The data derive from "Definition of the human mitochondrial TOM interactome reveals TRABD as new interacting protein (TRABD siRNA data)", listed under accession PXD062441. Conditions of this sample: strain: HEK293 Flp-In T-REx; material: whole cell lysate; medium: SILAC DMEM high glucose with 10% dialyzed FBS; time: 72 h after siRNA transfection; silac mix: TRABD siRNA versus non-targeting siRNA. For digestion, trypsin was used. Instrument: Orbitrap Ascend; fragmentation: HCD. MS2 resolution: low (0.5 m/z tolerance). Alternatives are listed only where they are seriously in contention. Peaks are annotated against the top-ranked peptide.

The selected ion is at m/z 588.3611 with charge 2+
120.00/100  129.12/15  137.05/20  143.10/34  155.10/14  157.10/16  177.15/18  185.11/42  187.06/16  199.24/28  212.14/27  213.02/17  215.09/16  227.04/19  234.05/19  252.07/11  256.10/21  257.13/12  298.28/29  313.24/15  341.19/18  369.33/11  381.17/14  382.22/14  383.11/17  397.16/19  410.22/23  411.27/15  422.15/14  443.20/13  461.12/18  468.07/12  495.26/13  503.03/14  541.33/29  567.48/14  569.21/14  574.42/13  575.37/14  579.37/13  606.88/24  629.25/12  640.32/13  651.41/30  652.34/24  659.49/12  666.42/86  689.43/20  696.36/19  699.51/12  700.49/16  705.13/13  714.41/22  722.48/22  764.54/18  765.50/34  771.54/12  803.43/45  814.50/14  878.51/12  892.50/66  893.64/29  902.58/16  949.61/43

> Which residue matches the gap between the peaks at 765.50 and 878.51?
Observed 113.01, residue mass 113.08, matched to leucine or isoleucine (L/I).

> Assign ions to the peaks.
y1+ at 185.11 | a2+ at 199.24 | b3+ at 298.28 | p-H2O++ at 579.37 | y5+ at 666.42 | y6+ at 765.50 | y7+ at 878.51 | y8+ at 949.61

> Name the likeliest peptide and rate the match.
{"ILALVPPWTR[Label:13C(6)15N(4)]": "99%"}

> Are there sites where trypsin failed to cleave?
Count: 0.

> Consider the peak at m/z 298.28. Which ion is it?
Ion b3+ is the peak at m/z 298.28: the first 3 residues (ILA), charge 1+.